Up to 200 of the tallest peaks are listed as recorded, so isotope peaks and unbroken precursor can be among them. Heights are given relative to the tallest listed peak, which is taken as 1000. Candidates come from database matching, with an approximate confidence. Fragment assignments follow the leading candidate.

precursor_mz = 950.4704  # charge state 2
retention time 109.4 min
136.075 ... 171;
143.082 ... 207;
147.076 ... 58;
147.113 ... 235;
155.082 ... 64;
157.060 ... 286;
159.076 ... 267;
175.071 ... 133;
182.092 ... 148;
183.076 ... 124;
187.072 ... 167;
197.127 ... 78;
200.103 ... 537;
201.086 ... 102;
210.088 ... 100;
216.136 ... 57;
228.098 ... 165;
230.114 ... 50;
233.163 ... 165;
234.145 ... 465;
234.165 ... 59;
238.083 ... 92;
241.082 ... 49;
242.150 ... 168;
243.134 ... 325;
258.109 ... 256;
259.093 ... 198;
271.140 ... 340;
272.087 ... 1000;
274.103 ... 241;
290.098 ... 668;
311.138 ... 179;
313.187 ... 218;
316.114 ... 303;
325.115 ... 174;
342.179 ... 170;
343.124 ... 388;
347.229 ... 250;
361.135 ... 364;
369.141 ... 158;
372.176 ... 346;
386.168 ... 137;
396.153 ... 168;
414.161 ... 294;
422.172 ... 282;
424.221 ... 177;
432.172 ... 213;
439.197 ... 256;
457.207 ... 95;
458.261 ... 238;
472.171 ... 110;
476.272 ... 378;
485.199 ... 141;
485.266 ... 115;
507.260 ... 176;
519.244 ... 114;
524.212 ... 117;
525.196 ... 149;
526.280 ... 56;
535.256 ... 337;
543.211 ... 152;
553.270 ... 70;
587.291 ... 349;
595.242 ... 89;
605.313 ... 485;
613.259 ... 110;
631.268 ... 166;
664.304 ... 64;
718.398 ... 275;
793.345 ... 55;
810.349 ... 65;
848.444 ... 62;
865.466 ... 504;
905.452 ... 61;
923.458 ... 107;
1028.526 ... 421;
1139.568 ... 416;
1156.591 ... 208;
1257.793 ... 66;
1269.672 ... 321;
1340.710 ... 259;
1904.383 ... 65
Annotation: 147.113 is y1, 234.145 is y2, 347.229 is y3, 476.272 is y4, 605.313 is y5, 718.398 is y6, 865.466 is y7, 1028.526 is y8, 1156.591 is y9, 1269.672 is y10, 1340.710 is y11, 175.071 is b2, 290.098 is b3, 361.135 is b4, 432.172 is b5, 631.268 is b7, 216.136 is y2-H2O, 458.261 is y4-H2O, 848.444 is y7-NH3, 1139.568 is y9-NH3, 157.060 is b2-H2O, 272.087 is b3-H2O, 343.124 is b4-H2O, 414.161 is b5-H2O, 613.259 is b7-H2O, 147.076 is a2, 143.082 is int(AA), 159.076 is int(DA-CO), 187.072 is int(DA), 200.103 is int(AQ), 241.082 is int(EE-H2O), 242.150 is int(IQ), 243.134 is int(IE), 258.109 is int(DAA), 259.093 is int(EE), 271.140 is int(AAQ), 274.103 is int(SDA), 311.138 is int(YF), 313.187 is int(QAI), 342.179 is int(AAQA), 372.176 is int(IEE), 386.168 is int(DAAQ), 424.221 is int(YFI), 439.197 is int(QYF), 519.244 is int(FIEE), 136.075 is imm. Y
Possible sequences:
- SSDAAQAIQYFIEELSK | 99%
Mods: none; Elemental formula: C84H130N20O30; Cleavages seen: 15 of 16; Source protein: Uncharacterized protein (BG04_869, A0A0B6ATW5); Taxon: Priestia megaterium; Observed mass: 1898.926 Da; Order taken from the database: none

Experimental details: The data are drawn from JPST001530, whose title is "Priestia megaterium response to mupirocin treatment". Material from Priestia megaterium NBRC 15308 = ATCC 14581 was analysed. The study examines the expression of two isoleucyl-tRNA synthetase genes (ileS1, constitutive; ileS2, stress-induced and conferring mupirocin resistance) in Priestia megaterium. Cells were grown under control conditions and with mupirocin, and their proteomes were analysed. Sample conditions: strain: NBRC 15308 (ATCC 14581). The peptides result from digestion with trypsin. The mass spectrometer used for acquisition was Q Exactive.